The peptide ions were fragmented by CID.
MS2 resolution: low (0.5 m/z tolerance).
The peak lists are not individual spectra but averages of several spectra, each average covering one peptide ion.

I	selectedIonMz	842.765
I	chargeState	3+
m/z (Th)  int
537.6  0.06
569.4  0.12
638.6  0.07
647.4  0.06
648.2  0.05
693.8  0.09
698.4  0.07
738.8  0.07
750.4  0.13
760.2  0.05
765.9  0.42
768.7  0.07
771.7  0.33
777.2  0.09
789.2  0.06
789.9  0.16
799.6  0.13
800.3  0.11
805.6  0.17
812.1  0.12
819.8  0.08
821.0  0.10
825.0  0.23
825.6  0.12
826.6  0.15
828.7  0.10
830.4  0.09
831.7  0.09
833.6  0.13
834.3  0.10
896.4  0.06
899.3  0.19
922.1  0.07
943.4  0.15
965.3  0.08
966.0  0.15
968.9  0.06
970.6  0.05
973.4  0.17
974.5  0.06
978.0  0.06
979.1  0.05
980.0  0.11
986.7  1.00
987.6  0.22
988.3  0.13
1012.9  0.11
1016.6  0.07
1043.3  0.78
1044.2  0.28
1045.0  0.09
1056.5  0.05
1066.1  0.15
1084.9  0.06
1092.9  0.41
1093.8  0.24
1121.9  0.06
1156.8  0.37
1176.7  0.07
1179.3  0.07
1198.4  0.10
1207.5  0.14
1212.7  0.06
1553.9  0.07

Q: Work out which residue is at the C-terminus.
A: The residue is arginine (R).

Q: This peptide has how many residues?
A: 21 residues long.

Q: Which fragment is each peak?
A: y5 or b10^2 = 569.4, b11^2 = 647.4, y6 = 698.4, b19^3 = 765.9, y19^3 = 771.7, y14^2 = 899.3, y15^2 = 943.4, b16-H2O^2 = 970.6, y8 = 973.4, y8 M+1 = 974.5, b16^2 = 980.0, y16^2 = 986.7, y17^2 = 1043.3, y18^2 = 1092.9, y19^2 = 1156.8, b20^2 = 1176.7, y20^2 = 1207.5, b13 = 1553.9

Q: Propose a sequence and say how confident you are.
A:
* ITQVISSC(+57.02)FTRLFKFEYSSGR (confidence 99%)